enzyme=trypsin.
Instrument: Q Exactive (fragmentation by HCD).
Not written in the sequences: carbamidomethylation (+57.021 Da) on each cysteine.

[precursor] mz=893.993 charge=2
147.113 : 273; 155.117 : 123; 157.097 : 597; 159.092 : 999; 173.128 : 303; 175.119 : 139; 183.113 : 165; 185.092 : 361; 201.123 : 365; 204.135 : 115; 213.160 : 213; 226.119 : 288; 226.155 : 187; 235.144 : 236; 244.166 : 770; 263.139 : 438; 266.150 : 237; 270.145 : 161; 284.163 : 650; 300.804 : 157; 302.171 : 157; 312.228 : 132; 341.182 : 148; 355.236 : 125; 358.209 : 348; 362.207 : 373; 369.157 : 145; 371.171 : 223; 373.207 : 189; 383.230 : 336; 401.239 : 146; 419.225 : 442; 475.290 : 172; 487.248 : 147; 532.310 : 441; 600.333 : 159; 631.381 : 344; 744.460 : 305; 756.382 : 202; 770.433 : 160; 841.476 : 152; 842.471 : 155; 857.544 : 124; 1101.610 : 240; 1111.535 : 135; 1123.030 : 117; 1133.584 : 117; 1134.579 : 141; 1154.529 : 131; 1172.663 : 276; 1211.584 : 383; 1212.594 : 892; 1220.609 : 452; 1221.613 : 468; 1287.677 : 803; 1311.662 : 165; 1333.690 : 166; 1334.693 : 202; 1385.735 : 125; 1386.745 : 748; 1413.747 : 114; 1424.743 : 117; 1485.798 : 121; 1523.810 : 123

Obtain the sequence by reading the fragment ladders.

For the precursor at m/z 893.993 in charge state 2+, the neutral mass is 1785.971 Da.

The y-ion series, read from the C-terminus, with a start of 19.018 (water plus a proton):
y1 147.113: +128.095 = K
y2 204.135: +57.022 = G
y4 419.225: +215.090 = a gap that fits N + T, or Q + S (order open)
y5 532.310: +113.085 = L/I
y6 631.381: +99.071 = V
y7 744.460: +113.079 = L/I
y8 857.544: +113.084 = L/I
y10 1101.610: +244.066 = a gap that fits D + E (order open)
y11 1172.663: +71.053 = A
y12 1287.677: +115.014 = D
y13 1386.745: +99.068 = V
y14 1485.798: +99.053 = V
What is left from the last y ion to MH+: 301.18 = a gap (residues unknown)

Beginning at a proton (1.007), read the b ions from the N-terminus:
b2 201.123: +200.116 = a gap that fits L/I + S, or T + V (order open)
b3 302.171: +101.048 = T
b4 401.239: +99.068 = V

Partial sequence: [200.116]TVVDA[244.066]LLVL[215.090]GK. L = Leu or Ile.

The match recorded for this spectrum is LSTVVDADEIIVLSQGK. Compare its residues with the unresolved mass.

200.116 Da is LS, whose residues add up to 200.116.
244.066 Da is DE, whose residues add up to 244.070.
215.090 Da is SQ, whose residues add up to 215.091.
Calculated mass 1785.972 Da; observed 1785.971 Da.

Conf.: confident
Peak assignments: 147.113 is y1, 204.135 is y2, 419.225 is y4, 532.310 is y5, 631.381 is y6, 744.460 is y7, 857.544 is y8, 1101.610 is y10, 1172.663 is y11, 1287.677 is y12, 1386.745 is y13, 1485.798 is y14, 201.123 is b2, 302.171 is b3, 401.239 is b4, 183.113 is b2-H2O, 284.163 is b3-H2O, 383.230 is b4-H2O, 173.128 is a2